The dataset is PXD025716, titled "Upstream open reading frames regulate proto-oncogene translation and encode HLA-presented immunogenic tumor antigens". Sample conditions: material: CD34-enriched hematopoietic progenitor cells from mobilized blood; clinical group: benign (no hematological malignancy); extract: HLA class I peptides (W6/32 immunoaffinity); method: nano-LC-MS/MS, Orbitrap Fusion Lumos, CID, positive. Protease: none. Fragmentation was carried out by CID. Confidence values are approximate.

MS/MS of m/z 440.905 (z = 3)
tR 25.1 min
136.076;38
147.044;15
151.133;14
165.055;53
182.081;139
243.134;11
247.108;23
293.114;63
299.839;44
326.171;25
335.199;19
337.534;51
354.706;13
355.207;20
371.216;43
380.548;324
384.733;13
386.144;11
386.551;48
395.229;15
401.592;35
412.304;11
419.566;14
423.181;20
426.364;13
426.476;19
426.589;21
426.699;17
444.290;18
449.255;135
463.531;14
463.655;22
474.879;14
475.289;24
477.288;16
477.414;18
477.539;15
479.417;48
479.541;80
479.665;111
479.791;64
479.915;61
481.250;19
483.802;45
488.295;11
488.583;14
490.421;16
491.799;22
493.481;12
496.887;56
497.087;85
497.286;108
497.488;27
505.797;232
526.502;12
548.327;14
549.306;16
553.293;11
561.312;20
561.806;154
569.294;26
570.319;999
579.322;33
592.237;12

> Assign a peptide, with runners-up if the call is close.
RRRAEVELEY (prob. 99%)

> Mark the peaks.
imm. Y (136.076), y1 (182.081), EL internal (243.134), y2-H2O (293.114), b5++ (335.199), b6++ (384.733), b7++ (449.255), b8-NH3++ (497.286), b8++ (505.797), b9-H2O++ (561.312), b9-NH3++ (561.806), b9++ (570.319)